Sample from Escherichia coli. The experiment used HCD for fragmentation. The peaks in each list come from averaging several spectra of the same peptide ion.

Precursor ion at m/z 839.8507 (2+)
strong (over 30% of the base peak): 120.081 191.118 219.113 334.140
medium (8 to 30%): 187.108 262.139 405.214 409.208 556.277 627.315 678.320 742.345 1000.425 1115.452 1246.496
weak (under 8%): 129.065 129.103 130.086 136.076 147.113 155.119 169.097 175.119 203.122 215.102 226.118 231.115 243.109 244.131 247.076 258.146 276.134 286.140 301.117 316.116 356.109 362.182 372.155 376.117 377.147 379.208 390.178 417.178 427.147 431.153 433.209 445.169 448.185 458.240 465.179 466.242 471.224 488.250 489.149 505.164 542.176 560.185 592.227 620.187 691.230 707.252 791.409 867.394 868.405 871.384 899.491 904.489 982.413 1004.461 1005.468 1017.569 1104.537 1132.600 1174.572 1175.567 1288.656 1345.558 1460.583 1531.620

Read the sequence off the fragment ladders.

From precursor m/z 839.8507 and charge 2+, the neutral mass comes to 1677.687 Da.

y ladder (C-terminus first), start = water + proton (19.018):
y1 147.113: +128.095 = K
y2 262.139: +115.026 = D
y3 409.208: +147.069 = F
y4 556.277: +147.069 = F
y5 627.315: +71.038 = A
y6 742.345: +115.030 = D
y7 871.384: +129.039 = E
y8 1000.425: +129.041 = E
y9 1115.452: +115.027 = D
y10 1246.496: +131.044 = M
y11 1345.558: +99.062 = V
y12 1460.583: +115.025 = D
y13 1531.620: +71.037 = A
Whole peptide (MH+) minus the last y ion: 147.07 = F

b fragments, read from the N-terminus, starting with one proton (1.007):
b2 219.113: +218.106 = a gap, perhaps A + F
b3 334.140: +115.027 = D
b4 433.209: +99.069 = V

FADVMDEEDAFFDK is the matched peptide, and its calculated mass is 1677.687 Da.

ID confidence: near certain, 99%
What each peak is: 120.081: Imm-F, 334.140: b3, 191.118: a2, 219.113: b2, 1246.496: y10, 1115.452: y9, 187.108: internal DV-CO, 409.208: y3, 405.214: a4, 556.277: y4, 627.315: y5, 1000.425: y8, 262.139: y2, 742.345: y6, 871.384: y7, 215.102: internal DV, 147.113: y1, 286.140: internal ADV, 1460.583: y12, 433.209: b4, 129.103: y1-H2O, 1345.558: y11, 130.086: y1-NH3, 982.413: y8-H2O, 203.122: internal VM-CO, 489.149: internal DEED, 376.117: internal MDE, 417.178: internal ADVM, 247.076: internal MD, 231.115: internal VM, 505.164: internal MDEE, 244.131: y2-H2O, 1531.620: y13, 316.116: internal EDA